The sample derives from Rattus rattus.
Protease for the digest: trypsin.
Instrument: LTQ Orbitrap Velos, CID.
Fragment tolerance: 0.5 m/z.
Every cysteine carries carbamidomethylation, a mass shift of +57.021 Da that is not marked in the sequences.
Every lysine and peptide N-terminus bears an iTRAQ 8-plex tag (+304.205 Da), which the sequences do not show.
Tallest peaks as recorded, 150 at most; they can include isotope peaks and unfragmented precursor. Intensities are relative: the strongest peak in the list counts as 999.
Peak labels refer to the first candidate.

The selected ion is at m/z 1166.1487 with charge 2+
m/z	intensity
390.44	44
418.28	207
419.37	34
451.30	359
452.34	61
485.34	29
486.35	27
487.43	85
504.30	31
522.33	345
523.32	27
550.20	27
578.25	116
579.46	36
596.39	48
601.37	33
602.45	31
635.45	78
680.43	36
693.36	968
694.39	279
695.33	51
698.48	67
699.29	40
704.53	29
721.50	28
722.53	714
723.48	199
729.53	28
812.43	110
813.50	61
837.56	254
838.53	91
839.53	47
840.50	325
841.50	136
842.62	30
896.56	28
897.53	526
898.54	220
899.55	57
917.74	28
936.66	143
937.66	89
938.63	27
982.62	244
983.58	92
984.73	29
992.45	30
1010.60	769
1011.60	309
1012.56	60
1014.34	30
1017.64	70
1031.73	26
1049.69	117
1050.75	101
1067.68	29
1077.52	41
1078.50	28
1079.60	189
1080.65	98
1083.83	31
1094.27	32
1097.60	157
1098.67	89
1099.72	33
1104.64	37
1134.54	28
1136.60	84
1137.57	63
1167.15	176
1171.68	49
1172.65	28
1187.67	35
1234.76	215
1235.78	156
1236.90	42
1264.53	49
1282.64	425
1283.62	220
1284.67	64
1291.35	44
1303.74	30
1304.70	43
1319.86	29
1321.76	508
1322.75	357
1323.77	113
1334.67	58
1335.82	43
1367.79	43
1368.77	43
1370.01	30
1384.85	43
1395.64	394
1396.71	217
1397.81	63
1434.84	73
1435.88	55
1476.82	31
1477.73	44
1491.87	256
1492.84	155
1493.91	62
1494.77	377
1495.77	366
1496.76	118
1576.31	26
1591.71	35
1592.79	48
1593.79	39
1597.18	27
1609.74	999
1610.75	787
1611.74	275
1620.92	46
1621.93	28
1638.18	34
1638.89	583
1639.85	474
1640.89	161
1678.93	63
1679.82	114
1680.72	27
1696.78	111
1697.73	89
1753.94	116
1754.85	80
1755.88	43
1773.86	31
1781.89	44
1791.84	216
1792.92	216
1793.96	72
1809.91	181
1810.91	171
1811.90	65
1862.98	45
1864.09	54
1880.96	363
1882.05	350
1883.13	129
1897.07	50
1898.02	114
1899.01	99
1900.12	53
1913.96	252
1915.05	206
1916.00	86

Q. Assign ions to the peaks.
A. [(418.28, "b1"), (419.37, "b1 13C"), (451.30, "y1"), (452.34, "y1 13C"), (504.30, "y2-18"), (522.33, "y2"), (523.32, "y2 13C"), (578.25, "b2"), (635.45, "y3"), (693.36, "b3"), (694.39, "b3 13C"), (704.53, "y4-18"), (722.53, "y4"), (723.48, "y4 13C"), (812.43, "a4"), (837.56, "y5"), (838.53, "y5 13C"), (840.50, "b4"), (841.50, "b4 13C"), (897.53, "b5"), (898.54, "b5 13C"), (936.66, "y6"), (937.66, "y6 13C"), (982.62, "a6"), (992.45, "b6-18"), (1010.60, "b6"), (1011.60, "b6 13C"), (1031.73, "y7-18"), (1049.69, "y7"), (1079.60, "b7-18"), (1080.65, "b7-18 13C"), (1097.60, "b7"), (1098.67, "b7 13C"), (1136.60, "b8-18"), (1137.57, "b8-18 13C"), (1234.76, "y9"), (1235.78, "y9 13C"), (1282.64, "b9"), (1283.62, "b9 13C"), (1303.74, "y10-18"), (1304.70, "y10-17"), (1321.76, "y10"), (1322.75, "y10 13C"), (1395.64, "b10"), (1396.71, "b10 13C"), (1434.84, "y11"), (1435.88, "y11 13C"), (1476.82, "b11-18"), (1477.73, "b11-17"), (1491.87, "y12"), (1492.84, "y12 13C"), (1494.77, "b11"), (1495.77, "b11 13C"), (1591.71, "b12-18"), (1592.79, "b12-17"), (1593.79, "b12-17 13C"), (1609.74, "b12"), (1610.75, "b12 13C"), (1620.92, "y13-18"), (1638.89, "y13"), (1639.85, "y13 13C"), (1678.93, "b13-18"), (1679.82, "b13-17"), (1680.72, "b13-17 13C"), (1696.78, "b13"), (1697.73, "b13 13C"), (1753.94, "y14"), (1754.85, "y14 13C"), (1791.84, "b14-18"), (1809.91, "b14"), (1810.91, "b14 13C"), (1862.98, "b15-18"), (1880.96, "b15"), (1882.05, "b15 13C"), (1913.96, "y15"), (1915.05, "y15 13C")]

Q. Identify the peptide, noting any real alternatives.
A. LCDFGISGQLVDSIAK
Assignment confidence: 99%

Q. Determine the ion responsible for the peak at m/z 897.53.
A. m/z 897.53 is labelled b5, which refers to the first 5 residues (LCDFG), charge 1+.

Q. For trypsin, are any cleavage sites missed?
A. No.

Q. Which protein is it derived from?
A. mitogen-activated protein kinase kinase (Map2k4, A0ABK0L269, Rattus norvegicus), residues 281 to 296.

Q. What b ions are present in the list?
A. b1, b2, b3, b4, b5, b6, b7, b9, b10, b11, b12, b13, b14 and b15.